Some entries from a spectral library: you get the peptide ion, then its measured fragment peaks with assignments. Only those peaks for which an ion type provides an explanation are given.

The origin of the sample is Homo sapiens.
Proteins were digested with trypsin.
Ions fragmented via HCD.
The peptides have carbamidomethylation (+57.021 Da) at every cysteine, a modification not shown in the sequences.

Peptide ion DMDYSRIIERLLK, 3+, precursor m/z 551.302
104.053 | 0.049 = M immonium; 129.102 | 0.080 = y1-H2O; 130.086 | 0.075 = y1-NH3; 136.076 | 0.074 = Y immonium; 147.113 | 0.093 = y1; 219.080 | 0.515 = a2; 247.075 | 0.103 = b2; 362.102 | 0.036 = b3; 564.366 | 0.125 = y9(2+); 645.898 | 0.362 = y10(2+)
658.427 | 0.040 = y5; 694.410 | 0.079 = y11-H2O(2+); 694.901 | 0.125 = y11-NH3(2+); 703.415 | 1.000 = y11(2+); 768.934 | 0.057 = y12(2+)
Confidence: 99%

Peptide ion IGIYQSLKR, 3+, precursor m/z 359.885
136.076 | 0.694 = Y immonium; 143.118 | 0.630 = a2; 171.112 | 0.214 = b2; 175.119 | 0.214 = y1; 249.159 | 0.097 = internal IY-CO; 277.153 | 0.021 = internal IY; 292.128 | 0.172 = internal YQ; 303.213 | 0.077 = y2; 307.192 | 0.085 = y5-H2O(2+); 307.684 | 0.092 = y5-NH3(2+)
316.197 | 0.083 = y5(2+); 334.175 | 0.063 = internal GIY; 379.160 | 0.024 = internal YQS; 388.723 | 0.052 = y6-H2O(2+); 397.729 | 0.818 = y6(2+); 416.297 | 0.097 = y3; 454.271 | 0.151 = y7(2+); 473.777 | 0.019 = y8-H2O(2+); 482.782 | 0.863 = y8(2+); 485.318 | 0.026 = y4-H2O
486.303 | 0.022 = y4-NH3; 503.329 | 0.794 = y4; 613.378 | 0.054 = y5-H2O; 614.362 | 0.146 = y5-NH3; 631.387 | 0.725 = y5; 777.425 | 0.081 = y6-NH3; 794.450 | 1.000 = y6
Confidence: 99%

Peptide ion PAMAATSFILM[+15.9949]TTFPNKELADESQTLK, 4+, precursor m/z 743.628
120.081 | 0.841 = F immonium; 129.103 | 0.225 = y1-H2O; 141.103 | 0.234 = a2; 147.113 | 0.168 = y1; 169.098 | 0.431 = b2; 212.104 | 0.263 = internal PN; 300.138 | 0.332 = b3; 340.199 | 0.368 = internal PNK; 361.245 | 0.230 = y3; 371.176 | 0.275 = b4
442.212 | 0.275 = b5; 469.243 | 0.246 = internal PNKE; 525.251 | 0.275 = b6-H2O; 543.264 | 0.196 = b6; 576.339 | 0.496 = y5; 612.283 | 0.412 = b7-H2O; 630.294 | 0.232 = b7; 687.366 | 0.157 = y6-H2O; 705.379 | 0.571 = y6; 736.886 | 0.586 = y13(2+)
759.351 | 0.581 = b8-H2O; 777.362 | 0.446 = b8; 810.421 | 0.283 = y14(2+); 820.407 | 0.667 = y7; 872.437 | 0.219 = b9-H2O; 890.448 | 0.437 = b9; 891.445 | 1.000 = y8; 911.469 | 0.277 = y16(2+); 984.985 | 0.161 = y17(2+); 985.494 | 0.256 = y17(2+) isotope
1004.529 | 0.491 = y9; 1133.571 | 0.315 = y10; 1472.763 | 0.258 = y13
Confidence: 99%